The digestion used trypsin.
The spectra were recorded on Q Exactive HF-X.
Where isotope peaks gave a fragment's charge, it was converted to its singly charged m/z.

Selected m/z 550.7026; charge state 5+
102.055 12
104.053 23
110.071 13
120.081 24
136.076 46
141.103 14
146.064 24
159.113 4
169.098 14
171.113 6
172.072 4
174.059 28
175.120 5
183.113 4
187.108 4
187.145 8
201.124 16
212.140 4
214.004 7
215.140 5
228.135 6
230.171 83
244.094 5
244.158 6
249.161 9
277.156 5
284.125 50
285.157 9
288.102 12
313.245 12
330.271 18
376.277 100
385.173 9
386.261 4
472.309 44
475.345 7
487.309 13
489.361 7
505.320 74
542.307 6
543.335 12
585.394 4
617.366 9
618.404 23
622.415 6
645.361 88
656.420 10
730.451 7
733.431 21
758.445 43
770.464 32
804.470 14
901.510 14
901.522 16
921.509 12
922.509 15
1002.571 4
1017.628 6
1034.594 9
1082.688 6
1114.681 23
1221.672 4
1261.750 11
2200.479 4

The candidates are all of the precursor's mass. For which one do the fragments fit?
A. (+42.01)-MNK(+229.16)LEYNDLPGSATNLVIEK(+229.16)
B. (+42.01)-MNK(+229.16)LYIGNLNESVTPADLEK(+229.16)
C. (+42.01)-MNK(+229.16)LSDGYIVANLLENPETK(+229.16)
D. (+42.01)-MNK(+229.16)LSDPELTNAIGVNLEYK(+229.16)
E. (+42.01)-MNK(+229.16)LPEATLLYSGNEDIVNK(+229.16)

B - (+42.01)-MNK(+229.16)LYIGNLNESVTPADLEK(+229.16). The number of matched b and y ions is 7 for A, 13 for B, 5 for C, 5 for D and 5 for E.

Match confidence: near certain
Marked peaks: y1+ 376.277, y2+ 505.320, y3+ 618.404, y4+ 733.431, y5+ 804.470, y6+ 901.522, y7+ 1002.571, b1+ 174.059, b2+ 288.102, b3+ 645.361, b4+ 758.445, b5+ 921.509, b6+ 1034.594, y2-H2O+ 487.309, y2-H2O++ 244.158, a1+ 146.064, a3+ 617.366, a4+ 730.451, int(PA-CO) 141.103, int(SV-CO) 159.113, int(PA) 169.098, int(IG) 171.113, int(GN) 172.072, int(VT-H2O) 183.113, int(SV) 187.108, int(VT) 201.124, int(NL) 228.135, int(NE) 244.094, int(LY-CO) 249.161, int(LY) 277.156, int(PAD) 284.125, int(IGN) 285.157, int(TPAD) 385.173, int(NK(+229.16)) 472.309, int(NK(+229.16)L) 585.394, immonium E 102.055, immonium M 104.053, immonium Y 136.076, intact tag 230.171